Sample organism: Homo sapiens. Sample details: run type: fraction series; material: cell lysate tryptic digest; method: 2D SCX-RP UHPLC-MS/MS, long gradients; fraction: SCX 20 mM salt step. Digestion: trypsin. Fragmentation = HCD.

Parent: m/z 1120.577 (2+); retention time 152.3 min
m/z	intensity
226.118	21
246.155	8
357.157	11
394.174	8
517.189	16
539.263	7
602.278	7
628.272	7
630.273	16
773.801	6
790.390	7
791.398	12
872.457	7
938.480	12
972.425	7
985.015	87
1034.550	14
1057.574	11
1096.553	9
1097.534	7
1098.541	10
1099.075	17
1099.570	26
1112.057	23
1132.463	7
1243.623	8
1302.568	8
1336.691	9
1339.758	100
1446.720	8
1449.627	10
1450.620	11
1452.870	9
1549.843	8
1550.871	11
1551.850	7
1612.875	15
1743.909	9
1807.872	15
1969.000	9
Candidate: [Carbamyl]-EVPQMC[Carbamidomethyl]IPGKIEEVVLEAR
Probability: 0.90
Other possibilities: none in contention
Modifications: carbamylation on the N-terminus and carbamidomethylation on C6; Theoretical neutral mass: 2239.1341 Da; From protein: Glycogen debranching enzyme (AGL, P35573); Residues: 762-780; Taxon: Homo sapiens; Stretches of unproven order: P3-Q4, C6-I7, P8-K10, I11-E17, A18-R19
Fragment ions:
226.118: int PQ
246.155: y2
357.157: int PQM
517.189: int PQMC[Carbamidomethyl]
628.272: b5
630.273: int PQMC[Carbamidomethyl]I
872.457: y15²⁺
985.015: y17²⁺
1034.550: y18²⁺
1057.574: y9
1112.057: p-NH3²⁺
1339.758: y12
1612.875: y14
1743.909: y15
1969.000: y17